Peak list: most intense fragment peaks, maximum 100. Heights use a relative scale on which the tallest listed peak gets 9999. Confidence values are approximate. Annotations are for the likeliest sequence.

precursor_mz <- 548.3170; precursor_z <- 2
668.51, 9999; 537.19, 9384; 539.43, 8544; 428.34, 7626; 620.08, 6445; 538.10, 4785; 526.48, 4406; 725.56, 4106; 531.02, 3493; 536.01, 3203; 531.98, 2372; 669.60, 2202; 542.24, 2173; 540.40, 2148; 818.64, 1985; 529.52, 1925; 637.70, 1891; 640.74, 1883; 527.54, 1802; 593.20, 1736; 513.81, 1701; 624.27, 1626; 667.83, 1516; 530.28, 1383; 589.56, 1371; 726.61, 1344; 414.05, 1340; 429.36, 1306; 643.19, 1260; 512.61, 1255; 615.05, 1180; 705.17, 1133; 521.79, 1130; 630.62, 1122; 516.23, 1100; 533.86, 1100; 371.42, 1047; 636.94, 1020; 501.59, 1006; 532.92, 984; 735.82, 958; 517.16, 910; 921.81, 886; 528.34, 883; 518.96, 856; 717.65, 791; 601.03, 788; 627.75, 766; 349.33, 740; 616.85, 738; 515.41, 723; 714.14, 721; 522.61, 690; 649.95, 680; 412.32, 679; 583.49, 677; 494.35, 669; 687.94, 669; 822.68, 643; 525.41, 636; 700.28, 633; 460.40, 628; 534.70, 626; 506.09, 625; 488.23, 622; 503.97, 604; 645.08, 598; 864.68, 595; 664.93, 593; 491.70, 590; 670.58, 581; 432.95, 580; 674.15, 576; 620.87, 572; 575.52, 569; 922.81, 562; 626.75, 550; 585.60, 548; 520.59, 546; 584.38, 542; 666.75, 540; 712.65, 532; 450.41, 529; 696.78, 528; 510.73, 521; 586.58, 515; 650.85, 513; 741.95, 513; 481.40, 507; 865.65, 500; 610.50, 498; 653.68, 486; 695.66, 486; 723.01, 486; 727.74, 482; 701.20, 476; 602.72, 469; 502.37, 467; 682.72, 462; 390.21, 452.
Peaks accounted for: 428.34 [y4+], 725.56 [y7+ +PAE], 371.42 [b3+ +TIR], 668.51 [b6+ +PAE], 822.68 [b8+ +PG], 921.81 [b9+ +V], 450.41 [b4-H2O+], 429.36 [y4+ isotope], 669.60 [b6+ isotope], 726.61 [y7+ isotope], 922.81 [b9+ isotope]
Candidate: TIRPAEPGVR (prob. 0.90)
Theoretical neutral mass: 1094.6196 Da
Matched intensity: 21%
Protein: Photosystem I P700 chlorophyll a apoprotein A1 (psaA, A0A482A0F3)
Location: 2-11
Organism: Selaginella moellendorffii
Stretches of unproven order: T1-R3, P4-E6, P7-G8

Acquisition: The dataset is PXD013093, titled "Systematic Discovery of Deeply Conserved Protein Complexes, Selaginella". Species sampled: Selaginella moellendorffii. The sample: run type: fraction series; material: green tissue; extract: native protein extract, size exclusion chromatography; fraction: SEC fraction 04. Proteins were digested with trypsin. The instrument in this experiment was Orbitrap Fusion Lumos. Low-resolution MS/MS; allow 0.5 m/z on fragment masses.